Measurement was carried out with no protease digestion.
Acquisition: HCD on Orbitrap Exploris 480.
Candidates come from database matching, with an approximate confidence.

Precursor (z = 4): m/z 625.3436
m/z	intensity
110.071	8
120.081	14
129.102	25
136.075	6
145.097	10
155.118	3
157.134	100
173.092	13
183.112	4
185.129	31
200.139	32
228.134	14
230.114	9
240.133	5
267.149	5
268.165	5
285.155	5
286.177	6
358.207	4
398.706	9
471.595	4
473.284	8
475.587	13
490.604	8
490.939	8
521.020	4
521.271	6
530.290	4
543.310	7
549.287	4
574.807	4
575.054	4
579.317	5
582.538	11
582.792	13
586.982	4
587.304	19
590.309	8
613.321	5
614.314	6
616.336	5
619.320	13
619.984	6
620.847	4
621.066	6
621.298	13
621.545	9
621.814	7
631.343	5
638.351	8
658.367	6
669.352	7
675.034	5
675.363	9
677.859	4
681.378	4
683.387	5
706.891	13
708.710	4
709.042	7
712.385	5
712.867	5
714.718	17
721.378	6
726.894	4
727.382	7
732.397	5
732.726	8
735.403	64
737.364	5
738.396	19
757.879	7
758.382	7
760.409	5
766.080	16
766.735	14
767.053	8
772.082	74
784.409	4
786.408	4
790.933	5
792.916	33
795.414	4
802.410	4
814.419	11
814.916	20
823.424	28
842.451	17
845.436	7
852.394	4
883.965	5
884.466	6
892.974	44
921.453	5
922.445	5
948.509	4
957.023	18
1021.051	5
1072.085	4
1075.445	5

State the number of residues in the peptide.
24 residues in total.

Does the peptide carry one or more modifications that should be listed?
No reportable modification.

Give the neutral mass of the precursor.
Result 2497.345 Da; calc: (m/z − 1.00728) × 4.

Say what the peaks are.
145.10 (internal-TA-CO); 157.13 (a2); 173.09 (internal-TA); 185.13 (b2); 230.11 (internal-TQ); 268.17 (b3-H2O); 286.18 (b3); 358.21 (internal-TQK); 471.60 (y13+++); 473.28 (y5); 490.60 (y14+++); 490.94 (y14+++ isotope); 638.35 (y18+++); 658.37 (y12++); 706.89 (y13++); 714.72 (y20+++); 726.89 (y14-NH3++); 727.38 (y7-NH3); 735.40 (y14++); 738.40 (y21+++); 766.08 (b22+++); 772.08 (y22+++); 784.41 (y15-NH3++); 792.92 (y15++); 842.45 (y16++); 883.97 (y17-H2O++); 884.47 (y17-NH3++); 892.97 (y17++); 948.51 (y18-NH3++); 957.02 (y18++); 1021.05 (y19++)

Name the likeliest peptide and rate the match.
AITATQKTVDGPSGKLWRDGRGAL
ID confidence: firm, 99%

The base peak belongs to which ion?
The ion a2 accounts for m/z 157.134: the first 2 residues (AI), charge 1+, minus CO.

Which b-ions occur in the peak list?
b2, b3 and b22.

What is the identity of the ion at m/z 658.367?
What appears at m/z 658.367 is y12++, namely the last 12 residues (SGKLWRDGRGAL), charge 2+.

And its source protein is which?
Glyceraldehyde-3-phosphate dehydrogenase (GAPDH, P04406, Homo sapiens), residues 180 to 203.